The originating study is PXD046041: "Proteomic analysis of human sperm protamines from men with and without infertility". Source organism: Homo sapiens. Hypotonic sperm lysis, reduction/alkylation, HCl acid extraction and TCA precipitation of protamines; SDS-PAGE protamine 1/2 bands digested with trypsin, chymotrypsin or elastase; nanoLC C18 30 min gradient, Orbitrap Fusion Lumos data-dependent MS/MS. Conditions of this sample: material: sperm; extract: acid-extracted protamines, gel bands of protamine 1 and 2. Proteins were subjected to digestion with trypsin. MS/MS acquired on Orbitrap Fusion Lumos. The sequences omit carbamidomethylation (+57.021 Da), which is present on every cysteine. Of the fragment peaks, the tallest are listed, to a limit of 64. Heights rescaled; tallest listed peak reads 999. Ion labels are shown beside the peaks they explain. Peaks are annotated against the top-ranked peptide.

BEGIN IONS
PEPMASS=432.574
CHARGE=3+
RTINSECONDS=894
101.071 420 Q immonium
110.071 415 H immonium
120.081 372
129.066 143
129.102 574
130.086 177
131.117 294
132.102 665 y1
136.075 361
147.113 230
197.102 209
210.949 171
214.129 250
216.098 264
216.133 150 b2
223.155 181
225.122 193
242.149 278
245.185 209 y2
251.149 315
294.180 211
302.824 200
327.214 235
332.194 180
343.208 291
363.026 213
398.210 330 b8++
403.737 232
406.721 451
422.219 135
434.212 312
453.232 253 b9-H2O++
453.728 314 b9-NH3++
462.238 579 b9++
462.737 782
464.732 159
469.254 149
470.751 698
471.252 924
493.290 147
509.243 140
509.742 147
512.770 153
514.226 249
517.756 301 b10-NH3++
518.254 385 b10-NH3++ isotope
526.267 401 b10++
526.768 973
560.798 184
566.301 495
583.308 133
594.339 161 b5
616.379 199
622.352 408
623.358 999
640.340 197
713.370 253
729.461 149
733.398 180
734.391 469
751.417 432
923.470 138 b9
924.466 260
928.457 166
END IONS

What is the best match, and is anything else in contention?
1) SKQHLGGSQQLL [near certain]

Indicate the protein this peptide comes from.
Semenogelin-2 (SEMG2, Q02383), residues 96 to 107.